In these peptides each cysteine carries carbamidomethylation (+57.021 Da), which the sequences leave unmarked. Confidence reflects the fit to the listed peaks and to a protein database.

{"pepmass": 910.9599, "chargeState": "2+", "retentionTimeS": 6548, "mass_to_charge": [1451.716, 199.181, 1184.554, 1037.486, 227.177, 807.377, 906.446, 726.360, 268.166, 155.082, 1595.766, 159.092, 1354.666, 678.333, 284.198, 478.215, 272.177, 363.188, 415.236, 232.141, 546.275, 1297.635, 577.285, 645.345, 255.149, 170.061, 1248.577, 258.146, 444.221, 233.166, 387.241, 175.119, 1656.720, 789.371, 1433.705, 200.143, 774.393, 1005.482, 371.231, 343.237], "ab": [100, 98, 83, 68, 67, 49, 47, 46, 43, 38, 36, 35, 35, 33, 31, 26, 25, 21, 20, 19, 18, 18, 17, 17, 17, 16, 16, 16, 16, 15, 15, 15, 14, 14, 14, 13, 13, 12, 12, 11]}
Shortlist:
1. FLQAIENMSVMLPN(+0.98)GR - 0.50
Measured neutral mass: 1819.905 Da
Peaks accounted for: 175.119 -> y1; 232.141 -> y2; 233.166 -> a2; 444.221 -> y4; 1005.482 -> y9; 1248.577 -> y11

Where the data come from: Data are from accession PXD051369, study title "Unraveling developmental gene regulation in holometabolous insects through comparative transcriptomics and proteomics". Taxon: Bombyx mori. Sample conditions: material: whole animal; time: pupa, day 3 post-pupation; stage: pupa. Proteins were cut into peptides with trypsin. Instrument: Orbitrap Exploris 480 (fragmentation by HCD).